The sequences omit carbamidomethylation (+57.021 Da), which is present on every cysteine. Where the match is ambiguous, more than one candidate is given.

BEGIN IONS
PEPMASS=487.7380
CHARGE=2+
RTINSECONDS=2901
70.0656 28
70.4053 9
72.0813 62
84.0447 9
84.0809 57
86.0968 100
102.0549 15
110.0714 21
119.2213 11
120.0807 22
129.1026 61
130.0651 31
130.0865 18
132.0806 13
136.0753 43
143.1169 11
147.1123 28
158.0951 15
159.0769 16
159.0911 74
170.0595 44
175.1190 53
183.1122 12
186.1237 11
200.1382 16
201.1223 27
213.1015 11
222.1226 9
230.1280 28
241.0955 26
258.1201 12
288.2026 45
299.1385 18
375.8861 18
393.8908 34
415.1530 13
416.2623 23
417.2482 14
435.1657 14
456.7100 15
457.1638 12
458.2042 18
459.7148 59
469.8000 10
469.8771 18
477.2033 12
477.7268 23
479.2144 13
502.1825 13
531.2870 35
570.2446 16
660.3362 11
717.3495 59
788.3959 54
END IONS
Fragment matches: y(1) at 175.1190, y(2) at 288.2026, y(3) at 416.2623, y(4) at 531.2870, y(5) at 660.3362, y(6) at 717.3495, y(7) at 788.3959, b(2) at 258.1201, y(1)-NH3 at 158.0951, a(2) at 230.1280, Imm-E-H2O at 84.0447, Imm-L/I at 86.0968, Imm-E at 102.0549, Imm-W at 159.0911
ID: WAGEDQIR
Confidence: very high, 99%
Modified residues: none
Elemental formula: C42H63N13O14
Matched intensity: 37%
Backbone bonds with an ion: 7 of 7
Source protein: Ribosomal RNA small subunit methyltransferase I (rsmI, A0ABM5M381)
Taxon: Bacillus atrophaeus
Precursor neutral mass: 973.461 Da
Order not shown by the fragments: none

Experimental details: Material from Bacillus atrophaeus ATCC 9372 was analysed. Recorded for this sample: strain: ATCC 9372; material: spores; extract: SDS-PAGE single band, trypsin digest. The digest was prepared with trypsin. Which instrument? Q Exactive HF.